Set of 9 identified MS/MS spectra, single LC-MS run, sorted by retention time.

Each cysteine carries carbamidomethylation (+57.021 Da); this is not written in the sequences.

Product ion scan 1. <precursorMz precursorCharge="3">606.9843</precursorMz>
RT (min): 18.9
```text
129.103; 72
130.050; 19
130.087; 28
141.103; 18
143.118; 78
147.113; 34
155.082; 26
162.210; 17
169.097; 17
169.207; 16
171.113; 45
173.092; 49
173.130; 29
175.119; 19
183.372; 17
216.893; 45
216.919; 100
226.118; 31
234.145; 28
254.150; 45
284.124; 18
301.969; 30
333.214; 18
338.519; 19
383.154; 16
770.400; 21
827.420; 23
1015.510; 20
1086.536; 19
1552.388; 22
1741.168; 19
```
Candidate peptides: {"VATVPQHATSGPGPADVSK": "90%"}
Modifications: none | Formula: C78H127N23O27 | Theoretical neutral mass: 1817.9272 Da | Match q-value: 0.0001
Marked peaks:
- 147.113: y1+
- 234.145: y2+
- 333.214: y3+
- 770.400: y8+
- 827.420: y9+
- 1015.510: y11+
- 1086.536: y12+
- 171.113: b2+
- 129.103: y1-H2O+
- 130.087: y1-NH3+
- 254.150: b3-H2O+
- 143.118: a2+
- 226.118: int(GPA)
- 284.124: int(PAD)

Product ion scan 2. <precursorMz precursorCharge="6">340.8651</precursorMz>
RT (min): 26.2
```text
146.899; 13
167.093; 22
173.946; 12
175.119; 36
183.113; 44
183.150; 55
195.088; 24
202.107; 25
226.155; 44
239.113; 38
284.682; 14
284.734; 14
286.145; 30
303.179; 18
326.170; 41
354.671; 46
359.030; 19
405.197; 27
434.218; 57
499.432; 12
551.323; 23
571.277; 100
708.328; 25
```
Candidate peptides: {"LKPKPIDVQVITHHMQR": "90%"}
Modifications: none | Formula: C91H154N28O23S | Theoretical neutral mass: 2039.1462 Da | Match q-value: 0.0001
Marked peaks:
- 175.119: y1+
- 303.179: y2+
- 434.218: y3+
- 571.277: y4+
- 286.145: y4++
- 708.328: y5+
- 354.671: y5++
- 405.197: y6++
- 226.155: int(KP)
- 239.113: int(TH)
- 326.170: int(PID)
- 551.323: int(PKPID)

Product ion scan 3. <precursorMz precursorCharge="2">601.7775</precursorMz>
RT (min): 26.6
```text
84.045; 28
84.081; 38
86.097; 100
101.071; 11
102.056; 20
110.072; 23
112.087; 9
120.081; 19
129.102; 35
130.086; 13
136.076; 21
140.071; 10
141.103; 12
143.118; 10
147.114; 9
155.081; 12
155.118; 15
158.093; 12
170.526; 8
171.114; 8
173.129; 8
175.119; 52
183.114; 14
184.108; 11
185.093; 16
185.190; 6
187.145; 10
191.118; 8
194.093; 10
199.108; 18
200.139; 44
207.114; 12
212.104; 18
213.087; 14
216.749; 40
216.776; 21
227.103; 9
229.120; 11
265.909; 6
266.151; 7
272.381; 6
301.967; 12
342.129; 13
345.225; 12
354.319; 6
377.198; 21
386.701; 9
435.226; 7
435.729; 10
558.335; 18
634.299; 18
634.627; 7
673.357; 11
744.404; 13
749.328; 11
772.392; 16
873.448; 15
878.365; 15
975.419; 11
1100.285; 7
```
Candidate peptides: {"NIPEDAADMAR": "99%"}
Modifications: none | Formula: C48H79N15O19S | Theoretical neutral mass: 1201.5397 Da | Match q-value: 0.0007
Marked peaks:
- 175.119: y1+
- 377.198: y3+
- 634.299: y6+
- 749.328: y7+
- 878.365: y8+
- 975.419: y9+
- 158.093: y1-NH3+
- 200.139: a2+
- 342.129: int(PED)
- 84.045: imm. E-H2O
- 86.097: imm. L/I
- 102.056: imm. E
- 112.087: imm. R-NH3

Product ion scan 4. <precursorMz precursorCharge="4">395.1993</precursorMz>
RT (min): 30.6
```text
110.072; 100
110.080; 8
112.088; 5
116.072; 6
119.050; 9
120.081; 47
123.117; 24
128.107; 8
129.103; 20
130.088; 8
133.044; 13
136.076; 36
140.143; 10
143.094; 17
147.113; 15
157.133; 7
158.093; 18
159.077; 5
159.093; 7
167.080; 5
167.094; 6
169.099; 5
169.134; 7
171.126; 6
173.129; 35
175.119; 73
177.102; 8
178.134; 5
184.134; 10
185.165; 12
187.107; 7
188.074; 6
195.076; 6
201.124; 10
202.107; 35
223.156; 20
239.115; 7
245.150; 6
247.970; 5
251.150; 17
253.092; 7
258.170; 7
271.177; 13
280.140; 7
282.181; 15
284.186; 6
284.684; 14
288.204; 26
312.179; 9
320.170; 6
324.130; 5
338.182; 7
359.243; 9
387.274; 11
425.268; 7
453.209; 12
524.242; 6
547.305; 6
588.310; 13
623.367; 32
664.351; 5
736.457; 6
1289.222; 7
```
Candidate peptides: {"MEEDSIHLPTHLR": "90%"}
Modifications: none | Formula: C67H108N20O22S | Theoretical neutral mass: 1576.7668 Da | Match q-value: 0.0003
Marked peaks:
- 175.119: y1+
- 288.204: y2+
- 425.268: y3+
- 623.367: y5+
- 312.179: y5++
- 736.457: y6+
- 158.093: y1-NH3+
- 271.177: y2-NH3+
- 338.182: int(SIH)
- 453.209: int(DSIH)
- 110.072: imm. H
- 112.088: imm. R-NH3

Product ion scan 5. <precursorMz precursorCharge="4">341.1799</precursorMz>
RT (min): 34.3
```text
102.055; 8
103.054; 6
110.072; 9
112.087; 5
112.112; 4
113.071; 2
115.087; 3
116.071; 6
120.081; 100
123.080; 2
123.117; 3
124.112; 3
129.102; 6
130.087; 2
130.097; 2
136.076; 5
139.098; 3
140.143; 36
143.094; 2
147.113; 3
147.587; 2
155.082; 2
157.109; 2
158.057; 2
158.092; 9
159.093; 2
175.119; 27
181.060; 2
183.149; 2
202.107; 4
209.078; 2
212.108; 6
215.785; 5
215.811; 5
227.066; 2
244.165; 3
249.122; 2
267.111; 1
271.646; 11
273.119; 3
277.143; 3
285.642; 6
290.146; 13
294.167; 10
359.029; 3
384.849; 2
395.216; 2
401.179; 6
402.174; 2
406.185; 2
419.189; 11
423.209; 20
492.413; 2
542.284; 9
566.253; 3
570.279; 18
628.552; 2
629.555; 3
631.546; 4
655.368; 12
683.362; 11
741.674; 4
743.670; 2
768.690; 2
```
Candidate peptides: {"RHEFLIFEDR": "99%"}
Modifications: none | Formula: C62H92N18O17 | Theoretical neutral mass: 1360.6888 Da | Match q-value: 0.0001
Marked peaks:
- 175.119: y1+
- 290.146: y2+
- 419.189: y3+
- 566.253: y4+
- 294.167: b2+
- 147.587: b2++
- 423.209: b3+
- 212.108: b3++
- 570.279: b4+
- 285.642: b4++
- 683.362: b5+
- 157.109: y1-H2O+
- 158.092: y1-NH3+
- 273.119: y2-NH3+
- 401.179: y3-H2O+
- 277.143: b2-NH3+
- 406.185: b3-NH3+
- 395.216: a3+
- 542.284: a4+
- 655.368: a5+
- 267.111: int(HE)
- 102.055: imm. E
- 110.072: imm. H
- 112.087: imm. R-NH3
- 120.081: imm. F

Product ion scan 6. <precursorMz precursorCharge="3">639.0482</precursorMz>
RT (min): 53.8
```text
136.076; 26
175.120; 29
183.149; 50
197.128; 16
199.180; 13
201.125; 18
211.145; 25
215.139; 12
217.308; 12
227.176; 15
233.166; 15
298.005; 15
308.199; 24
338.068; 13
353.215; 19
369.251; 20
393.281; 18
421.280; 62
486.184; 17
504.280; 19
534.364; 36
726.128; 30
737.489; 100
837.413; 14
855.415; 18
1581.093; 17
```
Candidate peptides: {"PLPLLLAALCLAASPAPAR": "90%"}
Modifications: only the fixed ones | Formula: C88H151N23O22S | Theoretical neutral mass: 1914.1125 Da | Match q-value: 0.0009
Marked peaks:
- 175.120: y1+
- 211.145: b2+
- 308.199: b3+
- 421.280: b4+
- 534.364: b5+
- 183.149: a2+
- 369.251: int(LLAA)

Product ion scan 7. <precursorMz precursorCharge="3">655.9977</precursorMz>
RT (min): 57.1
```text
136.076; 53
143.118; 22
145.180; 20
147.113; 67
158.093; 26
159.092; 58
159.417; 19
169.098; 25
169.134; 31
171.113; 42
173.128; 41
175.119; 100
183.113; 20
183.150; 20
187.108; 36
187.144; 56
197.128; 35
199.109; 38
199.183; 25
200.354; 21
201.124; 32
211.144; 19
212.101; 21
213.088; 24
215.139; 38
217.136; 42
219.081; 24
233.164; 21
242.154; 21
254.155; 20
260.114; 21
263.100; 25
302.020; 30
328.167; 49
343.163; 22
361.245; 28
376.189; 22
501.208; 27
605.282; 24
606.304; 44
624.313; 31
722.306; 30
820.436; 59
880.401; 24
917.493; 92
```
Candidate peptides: {"VDQFDPFTVPTISAICR": "90%"}
Modifications: only the fixed ones | Formula: C88H136N22O27S | Theoretical neutral mass: 1964.9666 Da | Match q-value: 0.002
Marked peaks:
- 175.119: y1+
- 606.304: y5+
- 820.436: y7+
- 917.493: y8+
- 343.163: b3+
- 158.093: y1-NH3+
- 187.108: a2+

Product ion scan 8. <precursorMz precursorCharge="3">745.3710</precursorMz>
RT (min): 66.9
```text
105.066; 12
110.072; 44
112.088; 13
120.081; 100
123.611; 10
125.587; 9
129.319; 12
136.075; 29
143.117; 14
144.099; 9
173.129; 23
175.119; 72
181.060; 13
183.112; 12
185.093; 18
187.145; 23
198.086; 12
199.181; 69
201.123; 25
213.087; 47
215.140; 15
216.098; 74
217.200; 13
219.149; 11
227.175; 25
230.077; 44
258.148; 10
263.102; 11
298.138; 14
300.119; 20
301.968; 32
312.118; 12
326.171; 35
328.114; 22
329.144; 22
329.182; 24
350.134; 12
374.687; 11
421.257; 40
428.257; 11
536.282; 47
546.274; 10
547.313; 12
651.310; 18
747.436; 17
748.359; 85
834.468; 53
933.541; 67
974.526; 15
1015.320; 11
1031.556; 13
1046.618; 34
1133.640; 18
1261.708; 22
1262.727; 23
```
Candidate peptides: {"NDVFDSLGISPDLLPDDFVR": "90%"}
Modifications: none | Formula: C100H152N24O34 | Theoretical neutral mass: 2233.0903 Da | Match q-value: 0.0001
Marked peaks:
- 175.119: y1+
- 421.257: y3+
- 536.282: y4+
- 651.310: y5+
- 748.359: y6+
- 374.687: y6++
- 974.526: y8+
- 230.077: b2+
- 329.144: b3+
- 312.118: b3-NH3+
- 300.119: int(SPD)
- 326.171: int(PDL)
- 328.114: int(PDD)
- 350.134: int(FDS)
- 112.088: imm. R-NH3
- 120.081: imm. F
Likely interfering peptide: LISQIVSSITASLR (2+), giving b2+ 227.175, y7+ 747.436, y8+ 834.468, y9+ 933.541, y10+ 1046.618, y12+ 1261.708

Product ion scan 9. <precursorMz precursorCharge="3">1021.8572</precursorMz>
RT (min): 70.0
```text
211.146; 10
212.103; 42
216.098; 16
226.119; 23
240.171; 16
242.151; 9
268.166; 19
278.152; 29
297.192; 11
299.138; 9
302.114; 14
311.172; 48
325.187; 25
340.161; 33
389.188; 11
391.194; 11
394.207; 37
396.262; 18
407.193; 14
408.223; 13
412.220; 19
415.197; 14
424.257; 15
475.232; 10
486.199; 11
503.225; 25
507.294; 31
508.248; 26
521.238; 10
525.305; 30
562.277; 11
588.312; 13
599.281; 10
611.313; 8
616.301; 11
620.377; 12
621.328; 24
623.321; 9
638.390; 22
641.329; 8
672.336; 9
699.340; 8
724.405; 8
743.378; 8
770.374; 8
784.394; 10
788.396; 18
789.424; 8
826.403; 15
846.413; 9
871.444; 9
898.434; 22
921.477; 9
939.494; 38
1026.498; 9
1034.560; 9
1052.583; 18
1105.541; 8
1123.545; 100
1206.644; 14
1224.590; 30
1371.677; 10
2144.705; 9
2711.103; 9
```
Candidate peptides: {"LPNVTIWDLPGIGTTNFTPQNYLTEMK": "99%"}
Modifications: none | Formula: C140H215N33O42S | Theoretical neutral mass: 3062.5423 Da | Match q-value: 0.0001
Marked peaks:
- 278.152: y2+
- 407.193: y3+
- 508.248: y4+
- 621.328: y5+
- 311.172: y5++
- 784.394: y6+
- 898.434: y7+
- 1026.498: y8+
- 1123.545: y9+
- 562.277: y9++
- 1224.590: y10+
- 1371.677: y11+
- 211.146: b2+
- 325.187: b3+
- 424.257: b4+
- 525.305: b5+
- 638.390: b6+
- 939.494: b8+
- 1052.583: b9+
- 1206.644: b11+
- 389.188: y3-H2O+
- 1105.541: y9-H2O+
- 507.294: b5-H2O+
- 620.377: b6-H2O+
- 921.477: b8-H2O+
- 1034.560: b9-H2O+
- 297.192: a3+
- 396.262: a4+
- 212.103: int(PN)
- 216.098: int(TN)
- 226.119: int(PQ)
- 268.166: int(LPG)
- 302.114: int(WD)
- 340.161: int(PQN)
- 412.220: int(PNVT)
- 415.197: int(IWD)
- 503.225: int(PQNY)

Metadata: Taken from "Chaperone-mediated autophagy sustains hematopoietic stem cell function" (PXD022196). Organism: Mus musculus. The sample: material: LSK cells (Lin- Sca-1+ c-Kit+ hematopoietic stem and progenitor cells); method: GeLC-MS/MS, Q Exactive HF, positive ion mode; fraction: gel band 04. Protein cleavage by trypsin.